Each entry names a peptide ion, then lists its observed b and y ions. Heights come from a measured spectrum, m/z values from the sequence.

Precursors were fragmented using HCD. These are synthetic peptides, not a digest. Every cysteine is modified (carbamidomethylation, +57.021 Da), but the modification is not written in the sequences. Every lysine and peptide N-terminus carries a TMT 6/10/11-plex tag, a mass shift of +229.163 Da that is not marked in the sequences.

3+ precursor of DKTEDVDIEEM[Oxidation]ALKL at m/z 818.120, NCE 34
(345.20 12) = b1
(351.73 2) = b2 2+
(402.26 2) = b3 2+
(466.78 9) = b4 2+
(475.28 2) = y6 2+
(489.36 23) = y2
(524.29 63) = b5 2+
(573.82 8) = b6 2+
(602.44 13) = y3
(631.34 100) = b7 2+
(673.48 13) = y4
(687.88 15) = b8 2+
(703.39 1) = y10 2+
(752.40 20) = b9 2+
(816.92 13) = b10 2+
(820.52 2) = y5
(890.44 4) = b11 2+
(925.96 1) = b12 2+
(949.56 2) = y6
(1047.57 4) = b5
(1078.60 1) = y7
(1146.64 1) = b6
(1261.67 5) = b7
(1374.75 1) = b8
(1503.79 1) = b9

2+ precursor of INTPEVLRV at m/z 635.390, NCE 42
(118.09 3) = y1
(274.19 19) = y2
(343.25 83) = b1
(356.72 2) = y6 2+
(387.27 50) = y3
(457.30 67) = b2
(486.34 39) = y4
(558.34 99) = b3
(576.85 12) = b8 2+
(615.38 4) = y5
(655.40 1) = b4
(712.44 27) = y6
(784.44 100) = b5
(813.48 7) = y7
(883.51 34) = b6
(927.53 24) = y8
(996.59 12) = b7

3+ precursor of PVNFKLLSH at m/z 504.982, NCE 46
(156.08 100) = y1
(243.11 26) = y2
(327.22 2) = b1
(356.19 2) = y3
(426.29 18) = b2
(522.83 60) = b5 2+
(540.33 31) = b3
(579.38 15) = b6 2+
(635.92 3) = b7 2+
(687.40 6) = b4

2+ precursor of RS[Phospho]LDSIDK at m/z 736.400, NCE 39
(376.28 100) = y1
(386.27 45) = b1
(491.30 15) = y2
(604.39 6) = y3
(691.42 49) = y4
(781.38 5) = b4
(806.45 7) = y5
(919.53 10) = y6
(1096.52 3) = b7

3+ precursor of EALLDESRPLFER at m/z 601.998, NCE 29
(175.12 27) = y1
(331.19 5) = y5 2+
(359.21 4) = b1
(409.24 1) = y6 2+
(430.25 5) = b2
(451.23 1) = y3
(452.75 93) = y7 2+
(517.27 100) = y8 2+
(543.33 12) = b3
(572.31 24) = b8 2+
(574.79 2) = y9 2+
(656.42 7) = b4
(661.37 26) = y5
(677.38 8) = b10 2+
(687.87 2) = y11 2+
(723.39 11) = y12 2+
(750.92 14) = b11 2+
(771.45 54) = b5
(815.44 64) = b12 2+
(900.49 31) = b6

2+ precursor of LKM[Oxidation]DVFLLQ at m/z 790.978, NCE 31
(147.08 15) = y1
(260.16 13) = y2
(343.25 3) = b1
(373.24 1) = y3
(481.79 27) = b4 2+
(520.31 1) = y4
(531.33 15) = b5 2+
(604.86 58) = b6 2+
(661.40 100) = b7 2+
(700.51 2) = b2
(717.94 55) = b8 2+
(962.57 3) = b4
(1061.64 3) = b5
(1208.71 5) = b6
(1321.80 5) = b7
(1434.88 2) = b8

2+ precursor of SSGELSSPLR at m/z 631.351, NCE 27
(175.12 100) = y1
(317.20 31) = b1
(385.26 17) = y3
(404.23 11) = b2
(461.26 18) = b3
(472.29 11) = y4
(559.32 9) = y5
(590.30 74) = b4
(672.40 68) = y6
(703.38 23) = b5
(790.41 48) = b6
(801.45 20) = y7
(858.47 21) = y8
(877.45 98) = b7
(945.50 41) = y9
(1087.58 80) = b9

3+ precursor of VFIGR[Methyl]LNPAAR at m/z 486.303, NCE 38
(175.12 100) = y1
(207.63 13) = y4 2+
(246.16 6) = y2
(317.19 8) = y3
(329.24 33) = b1
(408.77 10) = b5 2+
(414.25 73) = y4
(434.76 6) = y8 2+
(465.31 10) = b6 2+
(476.31 50) = b2
(491.30 6) = y9 2+
(522.33 93) = b7 2+
(528.29 32) = y5
(564.84 28) = y10 2+
(570.86 14) = b8 2+
(589.39 20) = b3
(606.38 58) = b9 2+
(641.37 43) = y6
(641.90 27) = b10 2+
(646.41 19) = b4

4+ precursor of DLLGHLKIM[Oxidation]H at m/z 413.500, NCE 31
(156.08 65) = y1
(303.11 5) = y2
(341.87 27) = y6 3+
(345.20 49) = b1
(360.88 5) = y7 3+
(383.23 38) = b5 2+
(387.23 11) = y4 2+
(412.60 62) = b7 3+
(416.20 5) = y3
(439.77 8) = b6 2+
(443.77 26) = y5 2+
(450.30 34) = b8 3+
(458.28 100) = b2
(499.31 24) = b9 3+
(512.30 9) = y6 2+
(540.81 27) = y7 2+
(571.37 23) = b3
(618.40 4) = b7 2+
(628.39 61) = b4
(773.45 4) = y4

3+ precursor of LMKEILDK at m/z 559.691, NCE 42
(343.25 27) = b1
(376.28 100) = y1
(416.28 13) = b3 2+
(474.29 11) = b2
(480.80 57) = b4 2+
(491.30 30) = y2
(537.34 18) = b5 2+
(593.89 11) = b6 2+
(602.39 19) = y6 2+
(604.39 31) = y3
(651.40 27) = b7 2+
(667.91 22) = y7 2+
(717.47 19) = y4
(846.51 13) = y5
(960.60 7) = b4